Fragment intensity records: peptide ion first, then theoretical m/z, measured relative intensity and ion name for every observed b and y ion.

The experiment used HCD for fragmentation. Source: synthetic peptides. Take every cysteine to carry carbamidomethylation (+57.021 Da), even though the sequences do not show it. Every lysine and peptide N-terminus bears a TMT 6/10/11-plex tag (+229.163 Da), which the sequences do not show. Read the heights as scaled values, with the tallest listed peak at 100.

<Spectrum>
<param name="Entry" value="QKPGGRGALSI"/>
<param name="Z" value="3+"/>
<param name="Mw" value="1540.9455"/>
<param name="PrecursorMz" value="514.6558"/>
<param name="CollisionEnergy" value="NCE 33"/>
<mz>132.102 219.134 332.218 358.247 406.773 414.240 435.284 463.795 541.845 592.869 605.875 662.417 673.399 705.933 730.421 827.473</mz>
<I>25 53 2 100 2 4 3 5 7 42 7 13 2 13 3 36</I>
<ion>"y1" "y2" "y3" "b2^2+" "b3^2+" "y9^2+" "b4^2+" "b5^2+" "b6^2+" "y10^2+" "b8^2+" "b9^2+" "y7" "b10^2+" "y8" "y9"</ion>
</Spectrum>

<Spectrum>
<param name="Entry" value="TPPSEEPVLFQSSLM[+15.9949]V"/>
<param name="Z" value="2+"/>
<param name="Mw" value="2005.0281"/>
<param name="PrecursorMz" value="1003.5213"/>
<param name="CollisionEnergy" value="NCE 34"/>
<mz>265.122 331.218 378.206 465.238 552.270 612.355 680.328 741.398 870.441 967.493 1039.549 1066.562 1179.646 1326.714 1454.773 1541.805 1628.837</mz>
<I>80 42 24 4 6 7 4 25 100 5 7 63 66 25 14 3 4</I>
<ion>"y2" "b1" "y3" "y4" "y5" "b4" "y6" "b5" "b6" "b7" "y9" "b8" "b9" "b10" "b11" "b12" "b13"</ion>
</Spectrum>

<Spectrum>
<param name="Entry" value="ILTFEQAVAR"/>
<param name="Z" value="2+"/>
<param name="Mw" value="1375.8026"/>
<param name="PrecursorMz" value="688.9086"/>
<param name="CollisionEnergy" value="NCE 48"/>
<mz>175.119 246.156 343.254 345.224 416.262 456.338 544.320 557.386 673.363 704.454 820.431 833.497 921.479 961.556 1032.593 1034.563</mz>
<I>100 21 85 11 16 45 32 68 9 42 7 49 11 19 9 14</I>
<ion>"y1" "y2" "b1" "y3" "y4" "b2" "y5" "b3" "y6" "b4" "y7" "b5" "y8" "b6" "b7" "y9"</ion>
</Spectrum>

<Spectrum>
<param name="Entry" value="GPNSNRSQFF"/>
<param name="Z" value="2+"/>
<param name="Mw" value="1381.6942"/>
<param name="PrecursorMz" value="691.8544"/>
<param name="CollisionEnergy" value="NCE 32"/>
<mz>166.086 287.192 313.155 428.235 471.751 498.287 535.781 585.319 609.315 684.346 699.362 885.421 1070.554 1096.517</mz>
<I>23 52 47 65 20 30 71 19 100 12 33 23 9 84</I>
<ion>"y1" "b1" "y2" "b6^2+" "b7^2+" "b3" "b8^2+" "b4" "b9^2+" "y5" "b5" "y7" "b8" "y9"</ion>
</Spectrum>

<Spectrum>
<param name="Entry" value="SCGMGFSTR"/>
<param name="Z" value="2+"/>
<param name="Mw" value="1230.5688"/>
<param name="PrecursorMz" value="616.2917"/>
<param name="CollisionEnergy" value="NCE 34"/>
<mz>175.119 276.167 317.202 363.199 477.233 510.267 534.254 567.289 665.295 698.329 722.316 755.350 869.385 915.381 956.417 1057.464</mz>
<I>100 14 32 11 22 6 26 16 51 8 92 32 82 38 56 39</I>
<ion>"y1" "y2" "b1" "y3" "b2" "y4" "b3" "y5" "b4" "y6" "b5" "y7" "b6" "y8" "b7" "b8"</ion>
</Spectrum>

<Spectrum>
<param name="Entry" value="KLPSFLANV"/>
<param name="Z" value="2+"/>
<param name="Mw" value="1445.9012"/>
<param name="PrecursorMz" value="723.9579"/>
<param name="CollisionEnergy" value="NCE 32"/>
<mz>232.129 303.166 416.250 442.802 516.336 572.878 587.428 608.397 665.418 700.512 747.404 860.488 884.597 1031.665 1144.749 1215.786</mz>
<I>13 4 2 11 45 85 11 100 75 12 3 1 3 6 6 6</I>
<ion>"y2" "y3" "y4" "b4^2+" "b5^2+" "b6^2+" "b1" "b7^2+" "b8^2+" "b2" "y7" "y8" "b4" "b5" "b6" "b7"</ion>
</Spectrum>

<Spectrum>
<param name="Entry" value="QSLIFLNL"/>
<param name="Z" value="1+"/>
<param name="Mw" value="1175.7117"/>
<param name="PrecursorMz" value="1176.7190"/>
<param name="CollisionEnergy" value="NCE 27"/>
<mz>246.145 358.229 445.261 558.345 671.429 818.497 819.497 931.581 1045.624</mz>
<I>1 17 14 50 100 81 1 78 39</I>
<ion>"y2" "b1" "b2" "b3" "b4" "b5" "y7" "b6" "b7"</ion>
</Spectrum>

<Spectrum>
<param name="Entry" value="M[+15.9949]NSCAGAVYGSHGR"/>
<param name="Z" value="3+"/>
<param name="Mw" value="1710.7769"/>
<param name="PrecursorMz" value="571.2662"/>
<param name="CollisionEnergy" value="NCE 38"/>
<mz>175.119 185.103 228.619 232.140 257.130 338.662 369.199 377.206 423.714 452.225 456.231 491.249 513.253 578.281 676.316 738.311 775.385 809.348 846.422 866.370 903.443 937.407 974.480 1036.475</mz>
<I>7 2 3 7 6 22 7 3 2 1 10 14 59 15 100 15 32 5 11 28 22 32 9 6</I>
<ion>"y1" "y3^2+" "y4^2+" "y2" "y5^2+" "y6^2+" "y3" "b1" "y8^2+" "y9^2+" "y4" "b2" "y5" "b3" "y6" "b4" "y7" "b5" "y8" "b6" "y9" "b7" "y10" "b8"</ion>
</Spectrum>

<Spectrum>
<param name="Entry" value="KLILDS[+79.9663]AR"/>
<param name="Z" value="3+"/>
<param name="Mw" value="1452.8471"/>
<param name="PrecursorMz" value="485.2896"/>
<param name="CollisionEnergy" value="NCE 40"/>
<mz>175.119 246.156 294.218 350.760 407.302 463.844 521.357 700.512</mz>
<I>100 55 55 73 93 47 69 5</I>
<ion>"y1" "y2" "b1^2+" "b2^2+" "b3^2+" "b4^2+" "b5^2+" "b2"</ion>
</Spectrum>